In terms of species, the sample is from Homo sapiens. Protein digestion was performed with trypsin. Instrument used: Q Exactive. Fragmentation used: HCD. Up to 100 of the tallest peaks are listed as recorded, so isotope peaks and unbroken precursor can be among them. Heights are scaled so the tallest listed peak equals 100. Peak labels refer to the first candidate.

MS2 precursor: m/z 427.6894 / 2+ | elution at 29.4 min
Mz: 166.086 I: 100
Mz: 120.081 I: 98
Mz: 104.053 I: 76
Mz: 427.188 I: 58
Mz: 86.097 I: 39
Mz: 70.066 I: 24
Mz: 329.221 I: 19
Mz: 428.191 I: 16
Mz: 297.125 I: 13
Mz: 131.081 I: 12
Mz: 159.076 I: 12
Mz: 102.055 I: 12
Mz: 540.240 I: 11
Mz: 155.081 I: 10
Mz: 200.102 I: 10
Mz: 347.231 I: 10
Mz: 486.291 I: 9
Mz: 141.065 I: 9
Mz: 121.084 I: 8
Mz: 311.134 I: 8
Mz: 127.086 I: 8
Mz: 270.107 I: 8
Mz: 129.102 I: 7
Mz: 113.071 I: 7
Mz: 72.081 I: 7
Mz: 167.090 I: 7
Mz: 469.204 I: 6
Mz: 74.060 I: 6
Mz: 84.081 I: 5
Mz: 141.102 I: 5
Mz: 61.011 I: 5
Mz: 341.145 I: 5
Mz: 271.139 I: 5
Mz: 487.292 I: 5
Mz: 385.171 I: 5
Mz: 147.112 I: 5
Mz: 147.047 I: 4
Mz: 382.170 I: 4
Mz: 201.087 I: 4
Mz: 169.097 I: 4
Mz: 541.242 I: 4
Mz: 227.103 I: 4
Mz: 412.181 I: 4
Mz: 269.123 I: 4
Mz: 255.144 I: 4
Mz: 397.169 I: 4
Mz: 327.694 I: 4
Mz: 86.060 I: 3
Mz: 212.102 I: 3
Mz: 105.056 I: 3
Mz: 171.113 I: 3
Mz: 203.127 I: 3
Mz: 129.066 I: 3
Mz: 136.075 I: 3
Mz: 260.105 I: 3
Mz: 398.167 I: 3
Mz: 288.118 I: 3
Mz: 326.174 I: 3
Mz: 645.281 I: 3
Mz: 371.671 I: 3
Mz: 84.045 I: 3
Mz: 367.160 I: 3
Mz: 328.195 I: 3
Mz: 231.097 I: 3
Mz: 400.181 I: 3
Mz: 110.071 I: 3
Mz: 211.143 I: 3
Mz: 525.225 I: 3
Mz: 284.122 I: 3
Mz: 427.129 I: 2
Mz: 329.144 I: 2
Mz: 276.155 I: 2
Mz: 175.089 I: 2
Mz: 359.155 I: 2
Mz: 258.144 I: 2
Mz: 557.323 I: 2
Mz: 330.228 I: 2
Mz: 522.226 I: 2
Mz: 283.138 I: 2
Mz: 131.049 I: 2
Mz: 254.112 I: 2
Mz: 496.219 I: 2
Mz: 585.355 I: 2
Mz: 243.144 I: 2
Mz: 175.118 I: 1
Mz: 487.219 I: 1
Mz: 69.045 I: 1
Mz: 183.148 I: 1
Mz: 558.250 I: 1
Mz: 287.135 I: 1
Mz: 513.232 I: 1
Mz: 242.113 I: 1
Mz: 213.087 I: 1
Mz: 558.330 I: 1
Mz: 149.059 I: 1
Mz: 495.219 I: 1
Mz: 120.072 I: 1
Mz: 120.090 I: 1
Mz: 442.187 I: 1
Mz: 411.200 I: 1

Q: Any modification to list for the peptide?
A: No reportable modification.

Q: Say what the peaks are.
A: 166.09 (y1 +F), 297.13 (y2 +M), 496.22 (y5 +AGA), 159.08 (b2 +GT), 288.12 (b3 +E), 359.16 (b4 +A), 558.25 (b7 +AGA), 141.07 (b2-H2O), 270.11 (b3-H2O), 341.15 (b4-H2O), 412.18 (b5-H2O), 469.20 (b6-H2O), 540.24 (b7-H2O), 131.08 (a2), 129.07 (internal AG), 200.10 (internal AAG), 201.09 (internal EA), 213.09 (internal TE-H2O), 231.10 (internal TE), 260.11 (internal GAM), 271.14 (internal AAGA), 329.14 (internal EAAG), 74.06 (T immonium), 84.05 (E-H2O immonium), 102.06 (E immonium), 104.05 (M immonium), 120.08 (F immonium), 105.06 (M immonium 13C), 121.08 (F immonium 13C), 167.09 (y1 13C), 541.24 (b7-H2O 13C)

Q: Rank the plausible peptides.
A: GTEAAGAMF
Estimated confidence: 0.99
Other possibilities: none

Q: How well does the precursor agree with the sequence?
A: Taking 427.6893 as the calculated m/z, the error equals +0.3 ppm.

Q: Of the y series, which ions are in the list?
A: y1, y2 and y5.